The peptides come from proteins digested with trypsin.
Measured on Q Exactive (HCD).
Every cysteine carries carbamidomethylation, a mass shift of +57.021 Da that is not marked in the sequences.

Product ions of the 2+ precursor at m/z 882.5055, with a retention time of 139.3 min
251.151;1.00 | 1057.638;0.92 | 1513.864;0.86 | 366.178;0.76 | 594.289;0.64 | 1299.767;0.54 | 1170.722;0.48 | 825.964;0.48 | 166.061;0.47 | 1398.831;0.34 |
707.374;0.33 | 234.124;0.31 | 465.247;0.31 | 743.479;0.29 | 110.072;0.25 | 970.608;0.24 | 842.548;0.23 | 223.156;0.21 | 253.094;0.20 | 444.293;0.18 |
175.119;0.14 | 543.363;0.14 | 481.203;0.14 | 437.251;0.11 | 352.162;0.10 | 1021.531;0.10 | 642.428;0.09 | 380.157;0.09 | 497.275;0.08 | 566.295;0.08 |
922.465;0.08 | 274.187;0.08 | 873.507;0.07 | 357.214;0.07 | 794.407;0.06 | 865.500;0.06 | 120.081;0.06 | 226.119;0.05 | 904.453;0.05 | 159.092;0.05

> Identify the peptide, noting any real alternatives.
#1 IHDVEISQVTVVGIVR (high, 99%)

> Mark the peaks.
175.119 [y1 +R]; 274.187 [y2 +V]; 444.293 [y4 +GI]; 543.363 [y5 +V]; 642.428 [y6 +V]; 743.479 [y7 +T]; 842.548 [y8 +V]; 970.608 [y9 +Q]; 1057.638 [y10 +S]; 1170.722 [y11 +I]; 1299.767 [y12 +E]; 1398.831 [y13 +V]; 1513.864 [y14 +D]; 825.964 [y15^2 +H]; 251.151 [b2 +IH]; 366.178 [b3 +D]; 465.247 [b4 +V]; 594.289 [b5 +E]; 707.374 [b6 +I]; 794.407 [b7 +S]; 922.465 [b8 +Q]; 1021.531 [b9 +V]; 904.453 [b8-H2O]; 223.156 [a2]; 437.251 [a4]; 566.295 [a5]; 873.507 [precursor-H2O^2]; 253.094 [internal HD]; 352.162 [internal HDV]; 357.214 [internal TVVG]; 481.203 [internal HDVE]; 110.072 [imm(H)]

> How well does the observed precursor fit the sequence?
A theoretical m/z of 882.5043 puts the error at +1.3 ppm.